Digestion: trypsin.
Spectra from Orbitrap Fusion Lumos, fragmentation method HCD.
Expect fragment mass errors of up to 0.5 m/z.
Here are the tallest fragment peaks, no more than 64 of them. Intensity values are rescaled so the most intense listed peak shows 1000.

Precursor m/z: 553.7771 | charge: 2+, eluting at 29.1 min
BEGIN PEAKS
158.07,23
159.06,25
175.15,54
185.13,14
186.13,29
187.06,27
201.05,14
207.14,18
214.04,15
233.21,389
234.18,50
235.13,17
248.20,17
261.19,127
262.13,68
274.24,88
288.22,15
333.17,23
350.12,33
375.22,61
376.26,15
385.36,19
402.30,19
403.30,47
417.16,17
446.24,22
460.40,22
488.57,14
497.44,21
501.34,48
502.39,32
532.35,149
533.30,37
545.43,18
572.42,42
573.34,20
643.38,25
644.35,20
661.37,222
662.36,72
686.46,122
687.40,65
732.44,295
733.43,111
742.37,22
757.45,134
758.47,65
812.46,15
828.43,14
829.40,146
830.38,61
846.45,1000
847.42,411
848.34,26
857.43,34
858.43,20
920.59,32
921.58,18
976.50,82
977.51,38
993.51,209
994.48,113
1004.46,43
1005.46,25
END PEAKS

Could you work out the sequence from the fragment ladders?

At charge 2+, a precursor m/z of 553.7771 gives a neutral mass of 1105.540 Da.

y-ion ladder, read starting at the C-terminus, from H2O plus a proton (19.018):
y1 175.15: +156.13 = R
y2 274.24: +99.09 = V
y3 403.30: +129.06 = E
y4 532.35: +129.05 = E
y5 661.37: +129.02 = E
y6 732.44: +71.07 = A
y7 846.45: +114.01 = N
y8 993.51: +147.06 = F
The whole peptide (MH+) lies 113.04 above the last y ion, matching L/I

With a proton (1.007) as the starting point, the b ladder from the N-terminus reads:
b2 261.19: +260.18 = a gap (could be E + M, or F + L/I, or L/I + M(+15.99), or P + Y, in either order)
b3 375.22: +114.03 = N
b4 446.24: +71.02 = A

Sequence matched: LFNAEEEVR (theoretical mass 1105.540 Da). The mass differences alone cannot distinguish L from I.

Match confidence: high, 99%
What each peak is: 158.07: y1-NH3 | 175.15: y1 | 233.21: a2 | 261.19: b2 | 274.24: y2 | 375.22: b3 | 376.26: b3 M+1 | 403.30: y3 | 446.24: b4 | 497.44: y8++ | 532.35: y4 | 533.30: y4 M+1 | 643.38: y5-H2O | 661.37: y5 | 662.36: y5 M+1 | 686.46: b6-H2O | 732.44: y6 | 733.43: y6 M+1 | 829.40: y7-NH3 | 830.38: y7-NH3 M+1 | 846.45: y7 | 847.42: y7 M+1 | 976.50: y8-NH3 | 977.51: y8-NH3 M+1 | 993.51: y8 | 994.48: y8 M+1